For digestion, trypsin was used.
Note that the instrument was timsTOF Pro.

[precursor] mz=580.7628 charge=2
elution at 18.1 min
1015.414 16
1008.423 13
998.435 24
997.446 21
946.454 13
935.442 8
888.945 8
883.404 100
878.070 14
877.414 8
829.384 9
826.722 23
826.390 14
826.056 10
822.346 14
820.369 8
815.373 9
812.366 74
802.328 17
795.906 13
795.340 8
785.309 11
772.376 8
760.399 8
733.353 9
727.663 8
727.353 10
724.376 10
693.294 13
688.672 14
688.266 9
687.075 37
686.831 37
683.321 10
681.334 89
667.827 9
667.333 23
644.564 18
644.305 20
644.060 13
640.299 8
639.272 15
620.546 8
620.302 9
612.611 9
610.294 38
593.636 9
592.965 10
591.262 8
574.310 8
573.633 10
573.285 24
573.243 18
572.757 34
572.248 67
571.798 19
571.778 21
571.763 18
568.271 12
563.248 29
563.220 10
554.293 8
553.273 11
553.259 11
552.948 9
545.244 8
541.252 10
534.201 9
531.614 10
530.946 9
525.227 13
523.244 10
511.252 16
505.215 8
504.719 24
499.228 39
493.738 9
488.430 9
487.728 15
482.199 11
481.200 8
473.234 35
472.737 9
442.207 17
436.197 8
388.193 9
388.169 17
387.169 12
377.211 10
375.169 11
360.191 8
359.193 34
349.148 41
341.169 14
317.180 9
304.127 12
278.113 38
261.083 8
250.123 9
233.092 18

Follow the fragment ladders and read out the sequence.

In neutral form, the 2+ precursor at m/z 580.7628 has a mass of 1159.511 Da.

The y ions, taken from the C-terminus, build up from water plus a proton (19.018):
y ion 359.193: +340.175 = residues left unassigned
y ion 473.234: +114.041 = N
y ion 610.294: +137.060 = H
y ion 681.334: +71.040 = A
y ion 812.366: +131.032 = M
y ion 883.404: +71.038 = A
y ion 997.446: +114.042 = N
From the last y ion to the whole peptide (MH+): 163.07 = Y

In the b series, reading runs from the N-terminus and begins at a proton (1.007):
b2 278.113: +277.106 = possibly N + Y (order not shown)
b3 349.148: +71.035 = A
b ion 802.328: +453.180 = residues left unassigned
Subtract the last b ion from the whole peptide (MH+, less water): 340.18 = residues left unassigned

Putting the steps together: YNAMAHN(340.175 Da). This is not a full sequence.

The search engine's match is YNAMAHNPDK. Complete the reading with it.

PDK weighs 340.175, for the gap of 340.175.
The peptide's calculated mass is 1159.508 Da.

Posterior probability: 99%
Fragment ions: 250.123 a2; 261.083 b2-17; 278.113 b2; 341.169 y6^2; 349.148 b3; 359.193 y3; 442.207 y8^2; 473.234 y4; 499.228 y9^2; 534.201 b5-17; 571.763 p-18^2; 572.248 p-17^2; 610.294 y5; 681.334 y6; 785.309 b7-17; 795.340 y7-17; 802.328 b7; 812.366 y7; 883.404 y8; 997.446 y9